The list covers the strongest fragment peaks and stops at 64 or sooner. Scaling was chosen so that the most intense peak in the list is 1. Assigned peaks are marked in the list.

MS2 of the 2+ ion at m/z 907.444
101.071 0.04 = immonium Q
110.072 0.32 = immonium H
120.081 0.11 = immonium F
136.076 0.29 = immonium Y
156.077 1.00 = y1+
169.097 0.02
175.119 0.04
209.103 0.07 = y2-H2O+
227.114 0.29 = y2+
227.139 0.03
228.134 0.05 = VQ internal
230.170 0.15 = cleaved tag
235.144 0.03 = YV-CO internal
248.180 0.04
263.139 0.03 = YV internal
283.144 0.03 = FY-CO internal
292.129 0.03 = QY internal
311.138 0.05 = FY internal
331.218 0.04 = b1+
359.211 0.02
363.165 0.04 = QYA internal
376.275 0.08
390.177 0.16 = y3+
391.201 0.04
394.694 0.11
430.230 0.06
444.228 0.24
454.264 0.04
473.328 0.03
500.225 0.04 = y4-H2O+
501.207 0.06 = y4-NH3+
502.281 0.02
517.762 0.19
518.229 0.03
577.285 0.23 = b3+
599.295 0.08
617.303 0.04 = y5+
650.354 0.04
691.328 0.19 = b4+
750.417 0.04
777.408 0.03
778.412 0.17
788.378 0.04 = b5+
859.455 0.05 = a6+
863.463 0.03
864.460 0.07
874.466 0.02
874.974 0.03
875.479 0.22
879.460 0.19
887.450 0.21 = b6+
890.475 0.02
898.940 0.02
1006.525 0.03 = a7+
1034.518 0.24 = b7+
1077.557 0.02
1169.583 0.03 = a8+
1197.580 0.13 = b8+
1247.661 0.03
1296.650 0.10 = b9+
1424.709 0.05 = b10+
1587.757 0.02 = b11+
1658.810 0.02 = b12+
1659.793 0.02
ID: [TMT6plex]-TMDNPVFYVQYAH [99%]
Share of listed intensity explained: 68%
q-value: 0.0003
Protein's organism: Oceanidesulfovibrio marinus
Cleavage: one end was not made by the enzyme
Order not shown by the fragments: M2-D3

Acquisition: Sample: Oceanidesulfovibrio marinus. Experimental condition: run type: fraction series; strain: CS1; material: cells. The sample was digested using trypsin. The instrument in this experiment was Q Exactive Plus; ions were fragmented by HCD.